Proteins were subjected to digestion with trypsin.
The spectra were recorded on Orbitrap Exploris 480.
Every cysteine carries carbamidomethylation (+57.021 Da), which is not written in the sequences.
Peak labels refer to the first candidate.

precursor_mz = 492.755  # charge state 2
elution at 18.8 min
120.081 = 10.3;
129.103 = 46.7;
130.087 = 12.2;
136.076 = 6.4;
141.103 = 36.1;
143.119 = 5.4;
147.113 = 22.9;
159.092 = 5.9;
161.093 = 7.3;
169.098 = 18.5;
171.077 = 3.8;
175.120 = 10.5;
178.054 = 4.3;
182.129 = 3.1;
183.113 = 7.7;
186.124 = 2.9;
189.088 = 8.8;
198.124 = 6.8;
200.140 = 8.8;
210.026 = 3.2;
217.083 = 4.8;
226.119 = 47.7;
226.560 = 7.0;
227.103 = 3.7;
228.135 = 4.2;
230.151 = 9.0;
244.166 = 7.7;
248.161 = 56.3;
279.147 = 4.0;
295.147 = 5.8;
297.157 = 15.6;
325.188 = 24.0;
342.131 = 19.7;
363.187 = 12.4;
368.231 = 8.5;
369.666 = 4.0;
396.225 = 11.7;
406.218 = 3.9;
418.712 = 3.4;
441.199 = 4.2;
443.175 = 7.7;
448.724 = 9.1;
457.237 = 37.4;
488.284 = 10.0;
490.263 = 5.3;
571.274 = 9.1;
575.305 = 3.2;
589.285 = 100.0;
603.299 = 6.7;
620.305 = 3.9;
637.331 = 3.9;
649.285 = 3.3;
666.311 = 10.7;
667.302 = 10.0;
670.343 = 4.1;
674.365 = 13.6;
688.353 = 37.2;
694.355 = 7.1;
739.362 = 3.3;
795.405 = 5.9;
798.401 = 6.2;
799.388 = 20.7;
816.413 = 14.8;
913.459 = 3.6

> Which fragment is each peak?
147.11 → y(1)
248.16 → y(2)
363.19 → y(3)
589.29 → y(5)
295.15 → y(5)++
688.35 → y(6)
816.41 → y(7)
913.46 → y(8)
457.24 → y(8)++
169.10 → b(2)
297.16 → b(3)
396.23 → b(4)
129.10 → y(1)-H2O
130.09 → y(1)-NH3
230.15 → y(2)-H2O
571.27 → y(5)-H2O
670.34 → y(6)-H2O
798.40 → y(7)-H2O
799.39 → y(7)-NH3
448.72 → y(8)-NH3++
279.15 → b(3)-H2O
141.10 → a(2)
368.23 → a(4)
189.09 → int(DT-CO)
198.12 → int(PQ-CO)
200.14 → int(QV-CO)
217.08 → int(DT)
226.12 → int(PQ)
227.10 → int(PE)
228.14 → int(QV)
325.19 → int(PQV)
342.13 → int(PED)
441.20 → int(VPED)
666.31 → int(PQVPED)

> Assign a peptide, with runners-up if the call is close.
APQVPEDTK, 0.99

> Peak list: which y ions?
y1, y2, y3, y5, y6, y7 and y8.

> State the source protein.
2-amino-4-ketopentanoate thiolase (Ferpe_1991, H9UEU6), residues 25 to 33.

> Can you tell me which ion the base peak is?
The ion y(5) gives the peak at m/z 589.285; it corresponds to the last 5 residues (PEDTK), charge 1+.

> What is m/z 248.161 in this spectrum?
m/z 248.161 corresponds to y(2), i.e. the last 2 residues (TK), charge 1+.